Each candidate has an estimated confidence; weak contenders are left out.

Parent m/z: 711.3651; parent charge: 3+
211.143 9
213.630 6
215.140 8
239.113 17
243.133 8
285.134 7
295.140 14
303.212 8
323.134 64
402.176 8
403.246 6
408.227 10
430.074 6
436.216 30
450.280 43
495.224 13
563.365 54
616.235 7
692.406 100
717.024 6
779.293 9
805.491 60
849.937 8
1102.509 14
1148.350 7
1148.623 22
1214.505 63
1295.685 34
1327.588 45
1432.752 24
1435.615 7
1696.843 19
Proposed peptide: (pyro)-QNPLYTHFDDIIEIFKR [0.99]
Modified residues: cyclisation to pyroglutamate on the N-terminus
Elemental formula: C100H146N24O28
Calculated monoisotopic mass: 2131.0738 Da
Precursor error: -0.2 ppm
Protein: Phosphomethylpyrimidine synthase (thiC, B1XIG4)
Position in protein: 211-227
Order not shown by the fragments: Q1-P3, Y5-T6, K16-R17
Labelled peaks: 211.14 internal-PL; 215.14 internal-IE-CO; 239.11 internal-TH; 243.13 internal-IE; 285.13 internal-HF; 295.14 a3; 303.21 y2; 323.13 b3; 402.18 internal-YTH; 403.25 y6++; 436.22 b4; 450.28 y3; 563.37 y4; 692.41 y5; 805.49 y6; 1148.62 y9; 1214.51 b10; 1295.69 y10; 1327.59 b11; 1432.75 y11

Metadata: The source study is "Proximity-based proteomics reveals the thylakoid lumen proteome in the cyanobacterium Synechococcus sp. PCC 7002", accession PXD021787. Species listed for the study: Synechococcus sp. and Picosynechococcus sp. PCC 7002. Recorded for this sample: strain: PCC 7002; material: cells; medium: A+ medium, 37 °C, continuous light; treatment: biotin-phenol 2.5 mM 30 min then H2O2 10 mM 1 min (APEX2 labelling); extract: streptavidin enrichment of biotinylated proteins, on-bead trypsin digest. Enzyme: trypsin. Instrument: Q Exactive HF-X. Processing: isotope clusters collapsed and converted to charge 1; other peaks left as measured.